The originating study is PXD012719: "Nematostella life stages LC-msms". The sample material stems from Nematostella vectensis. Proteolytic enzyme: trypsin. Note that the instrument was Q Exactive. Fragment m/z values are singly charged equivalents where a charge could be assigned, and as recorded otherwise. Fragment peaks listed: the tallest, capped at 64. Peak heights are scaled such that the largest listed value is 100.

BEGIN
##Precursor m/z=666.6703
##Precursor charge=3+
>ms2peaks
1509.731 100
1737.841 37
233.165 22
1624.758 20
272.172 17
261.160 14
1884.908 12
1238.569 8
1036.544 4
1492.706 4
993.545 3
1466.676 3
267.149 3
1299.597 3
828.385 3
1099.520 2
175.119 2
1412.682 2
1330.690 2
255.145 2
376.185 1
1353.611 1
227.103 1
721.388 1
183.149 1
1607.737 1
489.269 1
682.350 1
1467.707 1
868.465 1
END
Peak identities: 1509.731 [y12], 1737.841 [y14], 233.165 [a2], 1624.758 [y13], 272.172 [y2], 261.160 [b2], 1884.908 [y15], 1492.706 [y12-NH3], 1299.597 [y10], 828.385 [y6], 1099.520 [y8], 175.119 [y1], 1412.682 [y11], 255.145 [y2-NH3], 376.185 [internal-FID], 227.103 [internal-EP], 1607.737 [y13-NH3], 489.269 [b4], 682.350 [internal-PLAERD]
Assignment: LFIDPLAERDTYYEPR
Conf.: very high, 99%
Runners-up: none
PTMs: none; Formula: C92H136N22O28; Bond coverage: 10 of 15; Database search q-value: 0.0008; Precursor neutral mass: 1996.989 Da; Residues whose order the peaks leave open: A7-E8, R9-D10, T11-E14